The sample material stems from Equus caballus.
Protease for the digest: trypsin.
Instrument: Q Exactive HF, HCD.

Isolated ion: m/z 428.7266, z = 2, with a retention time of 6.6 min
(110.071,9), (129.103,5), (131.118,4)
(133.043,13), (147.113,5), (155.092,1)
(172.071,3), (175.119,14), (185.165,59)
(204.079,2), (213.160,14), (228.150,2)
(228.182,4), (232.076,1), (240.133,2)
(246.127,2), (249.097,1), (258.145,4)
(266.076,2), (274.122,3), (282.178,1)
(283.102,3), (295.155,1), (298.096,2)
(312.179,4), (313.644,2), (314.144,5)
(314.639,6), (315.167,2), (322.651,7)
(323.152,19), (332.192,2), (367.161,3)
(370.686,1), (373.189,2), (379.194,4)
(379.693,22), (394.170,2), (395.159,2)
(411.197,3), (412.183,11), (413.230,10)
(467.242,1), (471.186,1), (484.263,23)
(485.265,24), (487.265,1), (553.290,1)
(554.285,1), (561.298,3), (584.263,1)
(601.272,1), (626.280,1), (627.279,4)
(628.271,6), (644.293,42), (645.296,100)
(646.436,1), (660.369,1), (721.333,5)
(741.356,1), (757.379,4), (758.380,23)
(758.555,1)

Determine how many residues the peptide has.
Residues: 7.

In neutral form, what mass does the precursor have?
Subtract 1.00728 from the m/z and multiply the result by 2: 855.439 Da.

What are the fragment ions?
175.12 (y1 +R), 312.18 (y2 +H), 413.23 (y3 +T), 484.26 (y4 +A), 644.29 (y5 +C(+57.02)), 322.65 (y5(2+)), 757.38 (y6 +L), 379.19 (y6(2+)), 213.16 (b2 +VL), 373.19 (b3 +C(+57.02)), 295.16 (y2-NH3), 467.24 (y4-NH3), 626.28 (y5-H2O), 313.64 (y5-H2O(2+)), 185.17 (a2), 110.07 (immonium H), 133.04 (immonium C(cam))

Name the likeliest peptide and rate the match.
VLC(+57.02)ATHR
Confidence: 99%
Other possibilities: -

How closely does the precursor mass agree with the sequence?
The mass error is +0.2 ppm, as the calculated m/z is 428.7265.